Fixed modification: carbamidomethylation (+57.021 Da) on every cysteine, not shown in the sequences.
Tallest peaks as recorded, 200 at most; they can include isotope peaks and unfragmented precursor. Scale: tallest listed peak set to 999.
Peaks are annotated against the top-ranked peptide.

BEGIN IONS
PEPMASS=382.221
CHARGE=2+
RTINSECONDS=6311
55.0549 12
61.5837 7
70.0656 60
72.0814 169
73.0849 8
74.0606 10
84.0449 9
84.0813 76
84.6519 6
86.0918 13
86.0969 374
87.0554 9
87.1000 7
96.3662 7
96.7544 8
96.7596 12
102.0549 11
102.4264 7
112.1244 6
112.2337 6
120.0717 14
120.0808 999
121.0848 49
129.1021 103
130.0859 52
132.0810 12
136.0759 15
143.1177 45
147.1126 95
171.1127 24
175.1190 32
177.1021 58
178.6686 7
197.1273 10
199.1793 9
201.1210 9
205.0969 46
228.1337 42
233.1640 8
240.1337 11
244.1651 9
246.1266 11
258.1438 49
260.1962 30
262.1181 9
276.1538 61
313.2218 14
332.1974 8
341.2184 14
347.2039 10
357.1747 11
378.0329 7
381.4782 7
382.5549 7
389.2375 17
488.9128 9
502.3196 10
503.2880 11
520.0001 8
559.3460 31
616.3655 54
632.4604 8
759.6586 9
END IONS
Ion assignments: 147.1126: y1 +K, 276.1538: y2 +E, 389.2375: y3 +I, 502.3196: y4 +L, 559.3460: y5 +G, 616.3655: y6 +G, 205.0969: b2 +FG, 262.1181: b3 +G, 129.1021: y1-H2O, 130.0859: y1-NH3, 258.1438: y2-H2O, 177.1021: a2, 143.1177: int(GL-CO), 171.1127: int(GL), 228.1337: int(GGL), 341.2184: int(GGLI), 84.0449: imm. E-H2O, 84.0813: imm. K-NH3, 86.0969: imm. L/I, 102.0549: imm. E, 120.0808: imm. F, 87.1000: imm. L/I iso1, 121.0848: imm. F iso1
Hits:
1) FGGLIEK, 0.99
Chemical formula: C36H58N8O10
Matched intensity: 78%
Protein: PX domain-containing protein (TRIADDRAFT_57104, B3S0M6)
Location: 236-242
Residues whose order the peaks leave open: none

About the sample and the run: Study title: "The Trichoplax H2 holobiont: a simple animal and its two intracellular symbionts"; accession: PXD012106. Sample organism: Trichoplax sp. H2. Proteolysis was carried out with trypsin. MS2 spectra: HCD, acquired on Q Exactive.